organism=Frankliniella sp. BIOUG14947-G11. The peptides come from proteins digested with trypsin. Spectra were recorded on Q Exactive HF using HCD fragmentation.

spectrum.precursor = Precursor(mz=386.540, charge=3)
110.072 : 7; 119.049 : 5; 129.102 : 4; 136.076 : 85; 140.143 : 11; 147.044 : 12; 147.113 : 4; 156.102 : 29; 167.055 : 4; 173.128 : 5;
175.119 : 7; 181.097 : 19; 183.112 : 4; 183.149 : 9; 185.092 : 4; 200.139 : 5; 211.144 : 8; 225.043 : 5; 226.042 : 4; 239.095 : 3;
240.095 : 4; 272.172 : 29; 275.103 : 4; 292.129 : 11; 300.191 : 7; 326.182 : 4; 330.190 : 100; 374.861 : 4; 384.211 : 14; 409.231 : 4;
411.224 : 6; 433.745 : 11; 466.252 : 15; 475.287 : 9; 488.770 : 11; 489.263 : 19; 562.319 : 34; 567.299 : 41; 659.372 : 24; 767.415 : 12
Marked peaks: 175.119 [y1] | 272.172 [y2] | 409.231 [y3] | 466.252 [y4] | 567.299 [y5] | 767.415 [y6] | 384.211 [y6^2] | 433.745 [y7^2] | 292.129 [b2] | 488.770 [y8-H2O^2] | 489.263 [y8-NH3^2] | 275.103 [b2-NH3] | 300.191 [internal-VK[Lactyl]] | 110.072 [imm(H)] | 136.076 [imm(Y)]
Likeliest peptide: YQVK[Lactyl]TGHPR
Probability: 0.90
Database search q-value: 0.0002
Stretches of unproven order: Y1-Q2